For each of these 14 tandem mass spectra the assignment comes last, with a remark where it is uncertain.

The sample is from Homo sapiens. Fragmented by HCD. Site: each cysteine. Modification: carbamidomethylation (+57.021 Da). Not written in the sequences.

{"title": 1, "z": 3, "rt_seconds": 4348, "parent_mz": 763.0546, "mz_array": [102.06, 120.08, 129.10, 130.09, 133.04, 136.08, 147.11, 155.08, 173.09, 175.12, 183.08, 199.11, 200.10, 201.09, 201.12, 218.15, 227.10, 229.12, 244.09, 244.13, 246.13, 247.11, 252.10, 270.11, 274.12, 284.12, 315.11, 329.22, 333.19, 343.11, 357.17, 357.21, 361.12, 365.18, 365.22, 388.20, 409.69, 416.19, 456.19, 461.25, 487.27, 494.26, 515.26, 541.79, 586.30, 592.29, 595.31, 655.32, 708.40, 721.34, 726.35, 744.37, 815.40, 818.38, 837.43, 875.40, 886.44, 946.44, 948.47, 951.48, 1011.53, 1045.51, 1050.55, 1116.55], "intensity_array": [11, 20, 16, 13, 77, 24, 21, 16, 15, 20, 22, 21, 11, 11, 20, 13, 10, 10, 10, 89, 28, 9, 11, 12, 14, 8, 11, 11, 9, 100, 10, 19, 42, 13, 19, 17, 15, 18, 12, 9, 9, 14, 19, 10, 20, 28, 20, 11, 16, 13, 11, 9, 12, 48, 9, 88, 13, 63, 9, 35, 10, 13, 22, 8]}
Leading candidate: SGVLPGGGFVASAAAVAGPEMQTGR - 99%
Annotated peaks: y1 = 175.12 | y3 = 333.19 | y4 = 461.25 | y5 = 592.29 | y6 = 721.34 | y7 = 818.38 | y7(2+) = 409.69 | y8 = 875.40 | y9 = 946.44 | y10 = 1045.51 | y11 = 1116.55 | b3 = 244.13 | b4 = 357.21 | b12-18 = 1011.53 | a4 = 329.22 | GPE internal = 284.12 | PGGGF internal = 416.19 | PGGGFV internal = 515.26 | imm E = 102.06 | imm F = 120.08

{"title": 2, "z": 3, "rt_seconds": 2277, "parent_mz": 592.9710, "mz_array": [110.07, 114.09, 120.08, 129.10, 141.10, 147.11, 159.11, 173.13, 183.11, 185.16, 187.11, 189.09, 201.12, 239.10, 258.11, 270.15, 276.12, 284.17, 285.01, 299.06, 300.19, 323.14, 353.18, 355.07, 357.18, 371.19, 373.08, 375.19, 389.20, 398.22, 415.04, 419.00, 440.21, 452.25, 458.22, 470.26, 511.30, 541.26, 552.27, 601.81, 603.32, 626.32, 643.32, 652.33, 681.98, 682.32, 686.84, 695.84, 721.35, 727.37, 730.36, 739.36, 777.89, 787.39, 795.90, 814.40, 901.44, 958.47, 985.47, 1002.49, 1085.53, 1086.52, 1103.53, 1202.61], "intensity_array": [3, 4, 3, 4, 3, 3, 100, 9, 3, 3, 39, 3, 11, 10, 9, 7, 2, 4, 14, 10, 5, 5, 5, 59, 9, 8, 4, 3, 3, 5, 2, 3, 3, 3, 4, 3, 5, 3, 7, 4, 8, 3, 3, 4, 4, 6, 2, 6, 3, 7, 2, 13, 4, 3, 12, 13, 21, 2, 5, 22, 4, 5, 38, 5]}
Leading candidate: SVLSSTVTTSSTDLNHK - 99%
Annotated peaks: y1 = 147.11 | y2 = 284.17 | y3 = 398.22 | y4 = 511.30 | y5 = 626.32 | y6 = 727.37 | y7 = 814.40 | y8 = 901.44 | y9 = 1002.49 | y10 = 1103.53 | y10(2+) = 552.27 | y11 = 1202.61 | y11(2+) = 601.81 | y12(2+) = 652.33 | y13(2+) = 695.84 | y14(2+) = 739.36 | y15(2+) = 795.90 | b2 = 187.11 | b3 = 300.19 | y1-18 = 129.10 | y10-18 = 1085.53 | y10-17 = 1086.52 | y12-18(2+) = 643.32 | y13-18(2+) = 686.84 | y14-18(2+) = 730.36 | y15-17(2+) = 787.39 | a2 = 159.11 | LS-28 internal = 173.13 | LS-18 internal = 183.11 | ST internal = 189.09 | LS internal = 201.12 | SST-18 internal = 258.11 | SST internal = 276.12 | SSTV internal = 375.19 | LSST internal = 389.20 | imm H = 110.07

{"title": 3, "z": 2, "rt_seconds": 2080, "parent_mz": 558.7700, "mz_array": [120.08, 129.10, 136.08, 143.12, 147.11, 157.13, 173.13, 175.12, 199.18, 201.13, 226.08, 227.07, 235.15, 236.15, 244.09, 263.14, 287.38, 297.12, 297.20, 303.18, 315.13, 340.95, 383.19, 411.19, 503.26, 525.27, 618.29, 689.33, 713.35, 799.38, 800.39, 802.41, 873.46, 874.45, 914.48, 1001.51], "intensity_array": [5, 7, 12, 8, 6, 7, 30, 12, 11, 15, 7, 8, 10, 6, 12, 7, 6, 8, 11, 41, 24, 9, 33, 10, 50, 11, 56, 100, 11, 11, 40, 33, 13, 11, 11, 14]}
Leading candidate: [Carbamyl]-EAAIADAEQR - 99%
Annotated peaks: y1 = 175.12 | y2 = 303.18 | y4 = 503.26 | y5 = 618.29 | y6 = 689.33 | y7 = 802.41 | y8 = 873.46 | b2 = 244.09 | b3 = 315.13 | b2-18 = 226.08 | b3-18 = 297.12

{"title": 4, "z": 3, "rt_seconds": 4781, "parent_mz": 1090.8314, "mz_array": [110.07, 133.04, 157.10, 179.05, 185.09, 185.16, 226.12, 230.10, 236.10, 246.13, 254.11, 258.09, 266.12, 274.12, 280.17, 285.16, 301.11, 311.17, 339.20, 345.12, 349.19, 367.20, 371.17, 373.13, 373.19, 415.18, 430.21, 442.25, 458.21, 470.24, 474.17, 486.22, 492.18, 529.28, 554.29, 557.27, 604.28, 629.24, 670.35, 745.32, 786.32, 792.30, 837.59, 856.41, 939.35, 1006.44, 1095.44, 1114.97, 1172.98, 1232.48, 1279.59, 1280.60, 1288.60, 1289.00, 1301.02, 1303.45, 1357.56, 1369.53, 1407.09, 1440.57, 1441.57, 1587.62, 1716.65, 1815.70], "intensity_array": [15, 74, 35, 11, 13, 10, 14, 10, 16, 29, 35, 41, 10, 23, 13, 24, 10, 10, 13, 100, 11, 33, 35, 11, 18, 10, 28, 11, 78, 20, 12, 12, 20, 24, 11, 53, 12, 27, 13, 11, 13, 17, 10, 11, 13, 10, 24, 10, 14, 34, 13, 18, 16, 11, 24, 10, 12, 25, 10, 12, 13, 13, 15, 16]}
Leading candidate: SPCIVLADADLDNAVEFAHHGVFYHQGQC - 90%
Annotated peaks: y1 = 179.05 | y4 = 492.18 | y5 = 629.24 | y6 = 792.30 | b2 = 185.09 | b3 = 345.12 | b4 = 458.21 | b5 = 557.27 | b6 = 670.35 | b8 = 856.41 | y4-18 = 474.17 | a2 = 157.10 | a4 = 430.21 | a5 = 529.28 | NAV internal = 285.16 | DNA internal = 301.11 | PCI internal = 371.17 | ADAD internal = 373.13 | CIV internal = 373.19 | DADL internal = 415.18 | PCIV internal = 470.24 | imm H = 110.07 | imm C(cam) = 133.04

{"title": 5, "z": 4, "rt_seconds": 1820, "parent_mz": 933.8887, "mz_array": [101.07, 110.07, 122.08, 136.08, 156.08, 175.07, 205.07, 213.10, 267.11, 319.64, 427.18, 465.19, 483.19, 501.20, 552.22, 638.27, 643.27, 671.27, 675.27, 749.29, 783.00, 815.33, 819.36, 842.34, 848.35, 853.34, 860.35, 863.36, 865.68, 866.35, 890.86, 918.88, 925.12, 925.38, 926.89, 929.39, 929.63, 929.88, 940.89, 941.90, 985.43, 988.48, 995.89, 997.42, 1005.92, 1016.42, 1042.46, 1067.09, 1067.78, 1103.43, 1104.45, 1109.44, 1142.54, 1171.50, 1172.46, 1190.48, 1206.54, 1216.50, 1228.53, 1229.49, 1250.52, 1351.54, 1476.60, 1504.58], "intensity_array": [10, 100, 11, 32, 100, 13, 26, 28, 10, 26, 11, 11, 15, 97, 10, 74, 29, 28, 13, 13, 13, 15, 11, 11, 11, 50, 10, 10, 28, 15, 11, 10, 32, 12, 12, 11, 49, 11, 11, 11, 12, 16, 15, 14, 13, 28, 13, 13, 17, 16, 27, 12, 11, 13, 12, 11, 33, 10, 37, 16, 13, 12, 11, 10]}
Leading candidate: SSSSGQHGSGLGESSGFGHHESSSGQSSSYSQHGSGSGH - 90%
Annotated peaks: y1 = 156.08 | y2 = 213.10 | y6 = 501.20 | y7 = 638.27 | y7(2+) = 319.64 | y9 = 853.34 | y9(2+) = 427.18 | y10 = 1016.42 | y11 = 1103.43 | y11(2+) = 552.22 | y12 = 1190.48 | y33(3+) = 1067.09 | b2 = 175.07 | b7 = 671.27 | b9 = 815.33 | b11 = 985.43 | b12 = 1042.46 | b13 = 1171.50 | b20(2+) = 940.89 | b26(2+) = 1228.53 | b26(3+) = 819.36 | b27(3+) = 848.35 | y6-18 = 483.19 | y8-17 = 749.29 | y12-18 = 1172.46 | y25-17(2+) = 1229.49 | b19-18(2+) = 863.36 | precursor-18(4+) = 929.39 | precursor-17(4+) = 929.63 | HE internal = 267.11 | imm Q = 101.07 | imm H = 110.07 | imm Y = 136.08 | precursor-17(4+)+i = 929.88

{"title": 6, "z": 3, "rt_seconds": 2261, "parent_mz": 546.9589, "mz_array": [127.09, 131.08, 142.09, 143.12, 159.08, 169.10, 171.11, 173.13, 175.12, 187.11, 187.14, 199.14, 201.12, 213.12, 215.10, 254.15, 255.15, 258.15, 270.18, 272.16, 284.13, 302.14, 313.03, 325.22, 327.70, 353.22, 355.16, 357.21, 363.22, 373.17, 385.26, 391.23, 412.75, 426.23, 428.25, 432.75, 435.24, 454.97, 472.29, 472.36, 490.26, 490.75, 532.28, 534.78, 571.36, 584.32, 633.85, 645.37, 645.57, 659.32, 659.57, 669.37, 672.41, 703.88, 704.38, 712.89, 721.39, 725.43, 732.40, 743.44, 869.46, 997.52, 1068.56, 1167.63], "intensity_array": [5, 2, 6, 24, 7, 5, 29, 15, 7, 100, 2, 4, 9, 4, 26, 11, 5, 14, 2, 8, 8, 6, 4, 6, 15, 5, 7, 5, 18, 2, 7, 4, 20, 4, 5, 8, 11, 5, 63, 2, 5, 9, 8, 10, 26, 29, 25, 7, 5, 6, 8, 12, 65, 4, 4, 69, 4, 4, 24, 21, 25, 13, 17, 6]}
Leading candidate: DVSAVVAQHSLTQQR - 99%
Annotated peaks: y1 = 175.12 | y4 = 532.28 | y5 = 645.37 | y6 = 732.40 | y7 = 869.46 | y7(2+) = 435.24 | y8 = 997.52 | y9 = 1068.56 | y9(2+) = 534.78 | y10 = 1167.63 | y10(2+) = 584.32 | y11(2+) = 633.85 | y12(2+) = 669.37 | y13(2+) = 712.89 | b2 = 215.10 | b3 = 302.14 | b4 = 373.17 | y7-18(2+) = 426.23 | y8-18(2+) = 490.26 | y8-17(2+) = 490.75 | y13-18(2+) = 703.88 | y13-17(2+) = 704.38 | b3-18 = 284.13 | b4-18 = 355.16 | a2 = 187.11 | SA-28 internal = 131.08 | AV-28 internal = 143.12 | SA internal = 159.08 | AV internal = 171.11 | SL-28 internal = 173.13 | VV internal = 199.14 | SL internal = 201.12 | VSA internal = 258.15 | AVV internal = 270.18 | VSAV internal = 357.21

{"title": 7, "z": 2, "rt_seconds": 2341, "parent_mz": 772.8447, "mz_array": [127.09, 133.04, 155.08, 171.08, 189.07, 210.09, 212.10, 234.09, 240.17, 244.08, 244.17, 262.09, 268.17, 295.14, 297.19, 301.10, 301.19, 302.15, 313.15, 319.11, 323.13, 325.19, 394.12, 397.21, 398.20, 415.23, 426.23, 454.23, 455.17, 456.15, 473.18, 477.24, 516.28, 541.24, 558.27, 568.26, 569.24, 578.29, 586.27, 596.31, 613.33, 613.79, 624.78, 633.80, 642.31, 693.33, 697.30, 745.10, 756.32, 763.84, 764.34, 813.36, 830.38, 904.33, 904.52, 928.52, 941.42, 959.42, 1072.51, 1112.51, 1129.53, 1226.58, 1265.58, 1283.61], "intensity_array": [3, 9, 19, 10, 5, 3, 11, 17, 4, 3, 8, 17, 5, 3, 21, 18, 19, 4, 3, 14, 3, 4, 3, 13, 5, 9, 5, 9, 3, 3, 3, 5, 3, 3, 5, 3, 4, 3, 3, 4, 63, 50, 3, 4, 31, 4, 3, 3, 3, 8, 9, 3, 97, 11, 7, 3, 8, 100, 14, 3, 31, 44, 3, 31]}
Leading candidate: CTGPGLEGCPTNGPK - 99%
Annotated peaks: y2 = 244.17 | y3 = 301.19 | y4 = 415.23 | y5 = 516.28 | y6 = 613.33 | y8 = 830.38 | y9 = 959.42 | y10 = 1072.51 | y11 = 1129.53 | y12 = 1226.58 | y12(2+) = 613.79 | y13 = 1283.61 | y13(2+) = 642.31 | b2 = 262.09 | b3 = 319.11 | b5 = 473.18 | b6 = 586.27 | y4-17 = 398.20 | y6-17 = 596.31 | y8-17 = 813.36 | y9-18 = 941.42 | y11-17 = 1112.51 | y13-18 = 1265.58 | b2-18 = 244.08 | b3-18 = 301.10 | b5-18 = 455.17 | b6-18 = 568.26 | b7-18 = 697.30 | a1 = 133.04 | a2 = 234.09 | a6 = 558.27 | precursor-18(2+) = 763.84 | precursor-17(2+) = 764.34 | GP-28 internal = 127.09 | GP internal = 155.08 | GPG internal = 212.10 | PGL internal = 268.17 | PTN-18 internal = 295.14 | PTN internal = 313.15 | GPGL internal = 325.19 | PGLE internal = 397.21 | PGLEG internal = 454.23

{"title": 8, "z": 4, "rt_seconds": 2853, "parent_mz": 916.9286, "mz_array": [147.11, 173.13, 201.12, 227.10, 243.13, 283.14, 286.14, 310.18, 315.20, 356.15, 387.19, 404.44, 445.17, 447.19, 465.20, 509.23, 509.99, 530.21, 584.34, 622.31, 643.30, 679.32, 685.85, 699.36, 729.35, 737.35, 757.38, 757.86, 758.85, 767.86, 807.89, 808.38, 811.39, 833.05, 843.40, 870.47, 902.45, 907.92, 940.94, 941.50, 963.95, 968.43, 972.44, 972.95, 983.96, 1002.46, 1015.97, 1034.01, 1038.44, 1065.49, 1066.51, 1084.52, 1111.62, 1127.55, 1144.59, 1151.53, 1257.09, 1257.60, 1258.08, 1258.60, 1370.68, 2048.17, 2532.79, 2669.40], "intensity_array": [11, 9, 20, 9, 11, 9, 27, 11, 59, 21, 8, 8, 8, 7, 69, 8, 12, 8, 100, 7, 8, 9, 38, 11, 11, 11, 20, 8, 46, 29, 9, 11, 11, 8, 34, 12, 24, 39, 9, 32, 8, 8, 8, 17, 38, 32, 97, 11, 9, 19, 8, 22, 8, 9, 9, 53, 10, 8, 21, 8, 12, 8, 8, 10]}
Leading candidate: DLEDLEEHVPEQTVSEEATGVHMM[Oxidation]QVDPATLAK - 35%; or DLEDLEEHVPEQTVSEEATGVHM[Oxidation]MQVDPATLAK - 25%
Annotated peaks, assuming the first: y1 = 147.11 | y12(2+) = 679.32 | y14(2+) = 757.38 | y15(2+) = 807.89 | y16(2+) = 843.40 | y17(2+) = 907.92 | y18(2+) = 972.44 | y19(2+) = 1015.97 | y20(2+) = 1065.49 | y18-17(2+) = 963.95 | a2 = 201.12 | y15(2+)+i = 808.38 | y18(2+)+i = 972.95

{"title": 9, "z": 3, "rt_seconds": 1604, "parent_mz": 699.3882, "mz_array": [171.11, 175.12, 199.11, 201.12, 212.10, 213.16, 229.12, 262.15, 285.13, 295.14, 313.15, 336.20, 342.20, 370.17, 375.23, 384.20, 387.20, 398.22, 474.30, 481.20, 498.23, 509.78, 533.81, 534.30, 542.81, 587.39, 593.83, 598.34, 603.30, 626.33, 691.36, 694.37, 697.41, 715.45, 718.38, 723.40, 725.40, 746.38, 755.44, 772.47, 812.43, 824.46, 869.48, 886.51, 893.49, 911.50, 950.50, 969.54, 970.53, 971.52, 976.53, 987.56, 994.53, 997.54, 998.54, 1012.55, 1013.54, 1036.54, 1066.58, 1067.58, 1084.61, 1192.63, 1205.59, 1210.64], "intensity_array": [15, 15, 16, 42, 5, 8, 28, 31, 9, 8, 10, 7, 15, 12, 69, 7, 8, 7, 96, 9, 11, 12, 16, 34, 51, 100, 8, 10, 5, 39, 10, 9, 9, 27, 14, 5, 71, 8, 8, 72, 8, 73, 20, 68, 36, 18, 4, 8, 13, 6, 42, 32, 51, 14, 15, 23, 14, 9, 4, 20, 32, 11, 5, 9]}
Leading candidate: DLLFHVVSTPTNGQLVLSR - 99%
Annotated peaks: y1 = 175.12 | y2 = 262.15 | y3 = 375.23 | y4 = 474.30 | y5 = 587.39 | y6 = 715.45 | y7 = 772.47 | y8 = 886.51 | y9 = 987.56 | y10 = 1084.61 | y10(2+) = 542.81 | b2 = 229.12 | b3 = 342.20 | b5 = 626.33 | b6 = 725.40 | b7 = 824.46 | b8 = 911.50 | b9 = 1012.55 | b11 = 1210.64 | b13(2+) = 691.36 | y7-17 = 755.44 | y8-17 = 869.48 | y9-18 = 969.54 | y9-17 = 970.53 | y10-17 = 1067.58 | y10-18(2+) = 533.81 | y10-17(2+) = 534.30 | b8-18 = 893.49 | b9-18 = 994.53 | b11-18 = 1192.63 | b14-18(2+) = 746.38 | a2 = 201.12 | a5 = 598.34 | TP-28 internal = 171.11 | TP internal = 199.11 | LV internal = 213.16 | FH internal = 285.13 | PTN-18 internal = 295.14 | PTN internal = 313.15 | HVV internal = 336.20 | PTNG internal = 370.17 | PTNGQ internal = 498.23

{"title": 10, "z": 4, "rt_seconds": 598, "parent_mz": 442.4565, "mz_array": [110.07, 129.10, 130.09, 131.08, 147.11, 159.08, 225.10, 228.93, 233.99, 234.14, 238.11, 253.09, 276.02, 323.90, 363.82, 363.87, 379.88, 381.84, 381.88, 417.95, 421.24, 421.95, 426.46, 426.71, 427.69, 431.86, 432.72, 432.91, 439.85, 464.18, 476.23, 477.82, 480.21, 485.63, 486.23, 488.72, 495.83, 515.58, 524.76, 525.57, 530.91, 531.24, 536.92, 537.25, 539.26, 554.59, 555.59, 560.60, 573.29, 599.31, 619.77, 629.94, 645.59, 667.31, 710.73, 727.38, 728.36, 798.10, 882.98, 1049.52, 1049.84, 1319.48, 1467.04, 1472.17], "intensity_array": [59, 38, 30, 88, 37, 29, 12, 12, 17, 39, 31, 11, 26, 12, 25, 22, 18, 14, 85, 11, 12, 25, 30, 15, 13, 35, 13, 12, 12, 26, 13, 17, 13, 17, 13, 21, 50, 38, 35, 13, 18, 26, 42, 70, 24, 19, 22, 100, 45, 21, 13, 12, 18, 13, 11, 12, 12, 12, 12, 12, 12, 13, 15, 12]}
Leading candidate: SACRM[Oxidation]PPSHQLDHSK - 99%
Annotated peaks: y1 = 147.11 | y2 = 234.14 | y4 = 486.23 | y5 = 599.31 | y6 = 727.38 | y7(2+) = 432.72 | y8(2+) = 476.23 | y9(2+) = 524.76 | y10(2+) = 573.29 | y13(3+) = 536.92 | y14(3+) = 560.60 | b2 = 159.08 | b4(2+) = 238.11 | y1-18 = 129.10 | y1-17 = 130.09 | a2 = 131.08 | precursor-64(4+) = 426.46 | imm H = 110.07 | precursor-64(4+)+i = 426.71

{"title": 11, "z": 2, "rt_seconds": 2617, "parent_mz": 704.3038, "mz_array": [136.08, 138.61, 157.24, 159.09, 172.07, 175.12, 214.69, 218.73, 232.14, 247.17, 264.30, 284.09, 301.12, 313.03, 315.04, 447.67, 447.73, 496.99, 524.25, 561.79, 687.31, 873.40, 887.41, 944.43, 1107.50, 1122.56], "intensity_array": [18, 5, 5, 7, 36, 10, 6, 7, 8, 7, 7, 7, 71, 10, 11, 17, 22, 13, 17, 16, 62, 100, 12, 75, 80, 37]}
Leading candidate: NGEYAWYYEGR - 99%
Annotated peaks: y1 = 175.12 | y2 = 232.14 | y4 = 524.25 | y5 = 687.31 | y6 = 873.40 | y7 = 944.43 | y8 = 1107.50 | b2 = 172.07 | b3 = 301.12 | b3-17 = 284.09 | imm Y = 136.08 | imm W = 159.09

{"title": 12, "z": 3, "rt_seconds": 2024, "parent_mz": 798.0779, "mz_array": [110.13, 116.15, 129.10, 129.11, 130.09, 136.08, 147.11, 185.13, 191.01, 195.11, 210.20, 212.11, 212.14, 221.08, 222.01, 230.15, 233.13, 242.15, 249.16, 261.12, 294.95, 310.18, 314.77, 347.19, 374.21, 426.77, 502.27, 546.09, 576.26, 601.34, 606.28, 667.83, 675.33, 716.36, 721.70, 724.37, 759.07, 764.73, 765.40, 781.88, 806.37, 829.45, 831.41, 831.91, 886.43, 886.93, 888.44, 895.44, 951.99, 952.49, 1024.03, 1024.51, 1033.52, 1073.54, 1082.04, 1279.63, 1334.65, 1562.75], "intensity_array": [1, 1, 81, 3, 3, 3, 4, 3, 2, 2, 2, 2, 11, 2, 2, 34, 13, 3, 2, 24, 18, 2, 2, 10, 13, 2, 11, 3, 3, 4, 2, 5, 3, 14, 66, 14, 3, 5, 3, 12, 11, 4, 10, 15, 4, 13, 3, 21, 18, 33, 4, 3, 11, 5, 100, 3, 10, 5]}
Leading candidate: TKPYIQVDIGGGQTKTFAPEEI - 90%
Annotated peaks: y7 = 806.37 | y13 = 1334.65 | y13(2+) = 667.83 | y14(2+) = 724.37 | y15 = 1562.75 | y15(2+) = 781.88 | y16(2+) = 831.41 | y17(2+) = 895.44 | y18(2+) = 951.99 | y19(2+) = 1033.52 | y20(2+) = 1082.04 | y20(3+) = 721.70 | b2 = 230.15 | y17-18(2+) = 886.43 | y17-17(2+) = 886.93 | y19-18(2+) = 1024.51 | y20-17(2+) = 1073.54 | b2-18 = 212.14 | b3-17 = 310.18 | PY-28 internal = 233.13 | PY internal = 261.12 | PYI internal = 374.21 | PYIQ internal = 502.27 | PYIQVD internal = 716.36 | imm Y = 136.08 | y16(2+)+i = 831.91 | y18(2+)+i = 952.49

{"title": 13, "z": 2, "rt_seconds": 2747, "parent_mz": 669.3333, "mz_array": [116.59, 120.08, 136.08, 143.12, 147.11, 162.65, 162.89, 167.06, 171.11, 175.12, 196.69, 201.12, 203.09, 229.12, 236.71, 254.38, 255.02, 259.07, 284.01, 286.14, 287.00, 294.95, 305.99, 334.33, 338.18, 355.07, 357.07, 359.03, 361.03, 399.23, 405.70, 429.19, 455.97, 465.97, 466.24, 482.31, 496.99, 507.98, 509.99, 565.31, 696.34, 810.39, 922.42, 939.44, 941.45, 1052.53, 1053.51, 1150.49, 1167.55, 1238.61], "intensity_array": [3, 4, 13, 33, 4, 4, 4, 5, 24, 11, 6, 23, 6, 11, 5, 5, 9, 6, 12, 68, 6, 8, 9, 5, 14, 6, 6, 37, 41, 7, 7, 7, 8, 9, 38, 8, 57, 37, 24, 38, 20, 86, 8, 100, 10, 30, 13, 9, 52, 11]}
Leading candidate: VADLENMVQYR - 99%
Annotated peaks: y1 = 175.12 | y2 = 338.18 | y3 = 466.24 | y4 = 565.31 | y5 = 696.34 | y6 = 810.39 | y6(2+) = 405.70 | y7 = 939.44 | y8 = 1052.53 | y9 = 1167.55 | b2 = 171.11 | b3 = 286.14 | b4 = 399.23 | y7-17 = 922.42 | a2 = 143.12 | DL-28 internal = 201.12 | DL internal = 229.12 | imm Y = 136.08

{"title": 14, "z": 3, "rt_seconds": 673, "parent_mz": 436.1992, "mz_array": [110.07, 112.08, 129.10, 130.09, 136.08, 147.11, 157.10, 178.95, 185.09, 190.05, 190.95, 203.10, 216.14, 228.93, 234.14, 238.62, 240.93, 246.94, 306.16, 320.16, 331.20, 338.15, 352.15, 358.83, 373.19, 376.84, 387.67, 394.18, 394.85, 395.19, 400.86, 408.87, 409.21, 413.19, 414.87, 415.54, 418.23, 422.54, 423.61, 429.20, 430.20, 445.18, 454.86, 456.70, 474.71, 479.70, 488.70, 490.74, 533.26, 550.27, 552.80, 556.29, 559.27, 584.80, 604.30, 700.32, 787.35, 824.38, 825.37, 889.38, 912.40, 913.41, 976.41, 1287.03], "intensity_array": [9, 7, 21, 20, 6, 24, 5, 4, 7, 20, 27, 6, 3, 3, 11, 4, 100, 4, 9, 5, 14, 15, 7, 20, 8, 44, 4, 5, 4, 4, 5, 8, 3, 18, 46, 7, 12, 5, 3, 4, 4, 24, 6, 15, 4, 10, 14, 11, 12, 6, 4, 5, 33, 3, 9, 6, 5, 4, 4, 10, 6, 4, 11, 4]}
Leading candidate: [Acetyl]-M[Oxidation]HRGYADSPSK - 99%
Annotated peaks: y1 = 147.11 | y2 = 234.14 | y3 = 331.20 | y4 = 418.23 | y5 = 533.26 | y6 = 604.30 | y8 = 824.38 | y9(2+) = 490.74 | y10(2+) = 559.27 | y10(3+) = 373.19 | b1 = 190.05 | b5(2+) = 352.15 | b6(2+) = 387.67 | b7 = 889.38 | b7(2+) = 445.18 | b8 = 976.41 | b8(2+) = 488.70 | y1-18 = 129.10 | y1-17 = 130.09 | y2-18 = 216.14 | y3-18(2+) = 157.10 | y10-18(2+) = 550.27 | b8-64 = 912.40 | b8-18(2+) = 479.70 | precursor-64(3+) = 414.87 | precursor-18(3+) = 430.20 | imm H = 110.07 | imm Y = 136.08